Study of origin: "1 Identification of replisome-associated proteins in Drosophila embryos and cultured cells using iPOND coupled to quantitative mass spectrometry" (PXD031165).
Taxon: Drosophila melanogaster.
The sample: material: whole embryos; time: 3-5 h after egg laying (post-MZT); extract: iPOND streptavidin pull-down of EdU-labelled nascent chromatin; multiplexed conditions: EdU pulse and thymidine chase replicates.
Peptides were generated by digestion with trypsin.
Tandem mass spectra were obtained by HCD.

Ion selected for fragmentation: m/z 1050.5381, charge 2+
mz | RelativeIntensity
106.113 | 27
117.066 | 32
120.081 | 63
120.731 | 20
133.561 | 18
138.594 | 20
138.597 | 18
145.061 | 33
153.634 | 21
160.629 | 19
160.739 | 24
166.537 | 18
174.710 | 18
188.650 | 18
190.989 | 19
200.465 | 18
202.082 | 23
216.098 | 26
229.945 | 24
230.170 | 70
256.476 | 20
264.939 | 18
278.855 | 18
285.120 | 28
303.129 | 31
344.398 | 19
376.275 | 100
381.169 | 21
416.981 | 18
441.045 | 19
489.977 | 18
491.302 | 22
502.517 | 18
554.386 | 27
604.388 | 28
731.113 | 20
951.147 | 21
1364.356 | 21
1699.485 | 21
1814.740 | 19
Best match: SGGTLGDSFLDEGFLLDK(+229.16)
Estimated confidence: probable, 85%
PTMs: a TMT 6/10/11-plex tag on K18
Calculated mass: 2099.0626 Da
Precursor error: -0.4 ppm
Explained intensity: 44%
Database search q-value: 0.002
Taxon: Drosophila melanogaster
Identified fragments: 376.275 = y1; 491.302 = y2; 604.388 = y3; 145.061 = b2; 202.082 = b3; 303.129 = b4; 285.120 = b4-H2O; 117.066 = a2; 216.098 = int(GGT); 120.081 = immonium F; 230.170 = whole tag